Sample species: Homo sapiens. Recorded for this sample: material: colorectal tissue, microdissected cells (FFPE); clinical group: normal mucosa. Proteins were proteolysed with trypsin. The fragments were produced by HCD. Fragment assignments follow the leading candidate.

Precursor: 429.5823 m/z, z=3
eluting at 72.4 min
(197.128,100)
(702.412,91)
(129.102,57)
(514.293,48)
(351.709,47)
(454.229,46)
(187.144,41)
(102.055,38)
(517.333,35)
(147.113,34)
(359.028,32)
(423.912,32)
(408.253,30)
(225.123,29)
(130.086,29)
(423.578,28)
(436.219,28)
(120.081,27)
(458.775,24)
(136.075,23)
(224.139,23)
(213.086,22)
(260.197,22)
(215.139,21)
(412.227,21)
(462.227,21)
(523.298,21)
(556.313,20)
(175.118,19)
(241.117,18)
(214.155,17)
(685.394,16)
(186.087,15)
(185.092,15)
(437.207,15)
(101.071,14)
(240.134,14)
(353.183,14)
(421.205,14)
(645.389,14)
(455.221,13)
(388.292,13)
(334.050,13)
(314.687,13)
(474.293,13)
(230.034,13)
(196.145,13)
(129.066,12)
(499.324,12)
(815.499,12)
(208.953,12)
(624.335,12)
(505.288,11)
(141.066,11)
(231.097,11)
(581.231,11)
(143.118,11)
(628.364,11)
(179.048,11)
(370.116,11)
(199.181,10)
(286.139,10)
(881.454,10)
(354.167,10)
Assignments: y1 +K (147.113), y2 +L (260.197), y3 +K (388.292), y4 +E (517.333), y5 +Q (645.389), y6 +G (702.412), y6²⁺ (351.709), y7 +L (815.499), y7²⁺ (408.253), y8²⁺ +T (458.775), y9²⁺ +E (523.298), y1-H2O (129.102), y1-NH3 (130.086), y4-H2O (499.324), y5-NH3 (628.364), y5-NH3²⁺ (314.687), y6-NH3 (685.394), y9-H2O²⁺ (514.293), b2-H2O (224.139), b2-NH3 (225.123), b3-H2O (353.183), b3-NH3 (354.167), b4-H2O (454.229), b6-H2O (624.335), a1 (101.071), a2 (214.155), precursor-H2O³⁺ (423.578), precursor-NH3³⁺ (423.912), internal GQ (186.087), internal TL-CO (187.144), internal TL-H2O (197.128), internal ET-H2O (213.086), internal TL (215.139), internal ET (231.097), imm E (102.055)
Candidate sequences:
- QLETLGQEKLK: 0.99
Modified residues: none
Calculated mass: 1285.7242 Da
Precursor error: +0.7 ppm
Explained intensity: 69%
Bond coverage: 9 of 10
Protein: Keratin, type II cytoskeletal 8 (KRT8, P05787)
Position in protein: 150-160
Residues whose order the peaks leave open: Q1-L2